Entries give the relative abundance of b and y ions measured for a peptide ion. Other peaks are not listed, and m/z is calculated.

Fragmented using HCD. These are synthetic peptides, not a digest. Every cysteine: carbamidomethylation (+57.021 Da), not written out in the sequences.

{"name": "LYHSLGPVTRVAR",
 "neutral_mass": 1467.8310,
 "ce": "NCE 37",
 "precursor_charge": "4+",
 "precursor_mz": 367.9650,
 "mz_values": [528.320,428.262,175.119,399.751,351.224,484.804,345.224,301.690,414.214,398.235,246.156,266.836,855.516,501.246,596.849,602.373,251.166,701.442,798.494,501.326,207.610,671.351],
 "intensity_values": [100,64,39,38,36,31,16,15,14,11,7,4,4,3,3,3,2,2,1,1,1,1],
 "ion": ["y10^2+","y8^2+","y1","y7^2+","y6^2+","y9^2+","y3","y5^2+","b3","y11^3+","y2","y7^3+","y8","b4","y11^2+","y5","y4^2+","y6","y7","y4","b3^2+","b6"]}

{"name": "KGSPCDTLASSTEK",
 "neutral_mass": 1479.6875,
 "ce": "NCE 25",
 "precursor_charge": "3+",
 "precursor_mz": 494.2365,
 "mz_values": [622.304,746.314,551.267,373.661,735.388,645.266,859.398,464.235,530.239,311.656,430.203,465.721,368.198,273.156,836.436,323.137,377.203,951.463,147.113,265.623,930.435,276.137,276.155,604.777,370.208,186.124,418.722,509.237,476.235,556.250,1017.467],
 "intensity_values": [100,51,45,23,23,17,17,11,7,6,5,4,4,4,4,3,3,3,2,2,2,2,2,2,1,1,1,1,1,1,1],
 "ion": ["y6","b7","y5","b7^2+","y7","b6","b8","y4","b5","y6^2+","b8^2+","b9^2+","y7^2+","b3","y8","b6^2+","y3","y9","y1","b5^2+","b9","y5^2+","y2","y11^2+","b4","b2","y8^2+","b10^2+","y9^2+","y10^2+","b10"]}

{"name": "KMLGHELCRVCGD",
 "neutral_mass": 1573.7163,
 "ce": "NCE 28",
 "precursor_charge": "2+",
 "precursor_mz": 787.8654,
 "mz_values": [723.818,658.298,1202.504,1008.424,879.381,721.347,692.836,563.286,1145.483,567.307,696.350,1315.588,573.245,373.227,766.297,351.097,612.821,601.756,809.434,606.266,260.143,430.248],
 "intensity_values": [100,95,59,49,48,39,34,33,32,32,27,25,25,22,22,20,18,17,16,10,10,10],
 "ion": ["y12^2+","y11^2+","y10","y8","y7","b12^2+","b11^2+","b9^2+","y9","b5","b6","y11","y9^2+","b3","y6","y3","b10^2+","y10^2+","b7","y5","b2","b4"]}

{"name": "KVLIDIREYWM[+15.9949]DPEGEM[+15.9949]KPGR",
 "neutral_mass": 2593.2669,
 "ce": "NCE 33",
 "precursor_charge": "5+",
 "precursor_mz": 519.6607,
 "mz_values": [508.745,329.193,175.119,339.499,565.832,395.697,460.219,658.872,569.366,790.388,566.259,457.288,228.171,302.665,484.300,604.324,341.255,621.310,165.100,919.430,439.584,232.140,639.776,789.903,454.339,732.389,1130.657,419.779,733.366,488.595,153.101,1016.483,377.841,229.148,245.127],
 "intensity_values": [100,52,27,24,20,18,15,15,13,13,12,9,7,7,6,6,5,4,4,4,3,3,3,3,2,2,2,2,1,1,1,1,1,1,1],
 "ion": ["y9^2+","y3","y1","y9^3+","b9^2+","y7^2+","y8^2+","b10^2+","b5","y7","y10^2+","y4","b2","y5^2+","b8^2+","y5","b3","b15^3+","y3^2+","y8","b10^3+","y2","y11^2+","b12^2+","b4","b11^2+","b9","b7^2+","y6","b11^3+","y4^3+","y9","y10^3+","y4^2+","y6^3+"]}

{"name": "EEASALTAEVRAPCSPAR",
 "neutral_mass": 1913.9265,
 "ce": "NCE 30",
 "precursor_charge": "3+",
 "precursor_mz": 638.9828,
 "mz_values": [657.833,714.375,828.928,749.893,793.409,607.309,507.269,259.092,571.790,175.119,330.130,893.449,687.324],
 "intensity_values": [100,80,61,48,46,39,18,14,10,7,6,5,3],
 "ion": ["y12^2+","y13^2+","y16^2+","y14^2+","y15^2+","y11^2+","y9^2+","b2","y10^2+","y1","b3","y17^2+","y6"]}

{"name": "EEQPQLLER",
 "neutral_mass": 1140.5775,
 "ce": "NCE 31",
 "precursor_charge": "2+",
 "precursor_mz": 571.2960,
 "mz_values": [755.441,378.224,417.246,530.330,883.500,304.162,658.388,175.119,259.092,387.151,329.698,442.253],
 "intensity_values": [100,23,14,14,10,9,7,7,5,3,1,1],
 "ion": ["y6","y6^2+","y3","y4","y7","y2","y5","y1","b2","b3","y5^2+","y7^2+"]}

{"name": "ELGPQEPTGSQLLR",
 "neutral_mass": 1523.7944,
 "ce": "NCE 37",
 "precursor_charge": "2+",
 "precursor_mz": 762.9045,
 "mz_values": [871.500,1000.542,175.119,673.399,774.447,1128.601,1282.675,436.253,288.203,1225.654,616.378,401.287,529.346,613.330,300.155,525.267,698.383,654.309,641.841],
 "intensity_values": [100,20,8,7,6,5,4,3,3,3,3,2,2,2,1,1,1,1,1],
 "ion": ["y8","y9","y1","y6","y7","y10","y12","y8^2+","y2","y11","y5","y3","y4","y11^2+","b3","b5","y13^2+","b6","y12^2+"]}

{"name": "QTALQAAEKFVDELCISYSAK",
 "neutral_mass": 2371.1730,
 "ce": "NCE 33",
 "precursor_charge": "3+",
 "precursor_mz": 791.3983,
 "mz_values": [555.277,828.392,1185.546,668.361,305.182,230.114,941.476,1284.614,1070.519,1431.682,468.245,147.113,218.150,301.151,780.392,414.235,915.951,1072.041,844.914,979.980,1559.777,813.410,1122.564,880.432,1088.573],
 "intensity_values": [100,99,93,60,56,53,50,47,45,45,44,30,28,27,22,18,17,15,14,11,10,9,9,7,4],
 "ion": ["y5","y7","y10","y6","y3","b2","y8","y11","y9","y12","y4","y1","y2","b3","y13^2+","b4","y16^2+","y19^2+","y14^2+","y17^2+","y13","b8","y20^2+","y15^2+","b10"]}

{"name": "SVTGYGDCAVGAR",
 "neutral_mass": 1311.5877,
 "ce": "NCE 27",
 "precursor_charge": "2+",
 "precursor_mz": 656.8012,
 "mz_values": [805.362,563.751,187.108,1126.495,1025.447,968.425,633.314,303.178,484.716,288.155,748.341,175.119,473.283,402.246,345.177,508.240],
 "intensity_values": [100,76,54,50,39,32,29,28,24,21,20,11,8,8,8,7],
 "ion": ["y8","y11^2+","b2","y11","y10","y9","y6","y3","y9^2+","b3","y7","y1","y5","y4","b4","b5"]}

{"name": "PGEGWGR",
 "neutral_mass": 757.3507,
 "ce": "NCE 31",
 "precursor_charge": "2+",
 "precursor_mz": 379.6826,
 "mz_values": [661.305,475.241,604.284,155.081,175.119,232.140,418.220,284.124,341.146],
 "intensity_values": [100,27,21,14,6,3,3,3,1],
 "ion": ["y6","y4","y5","b2","y1","y2","y3","b3","b4"]}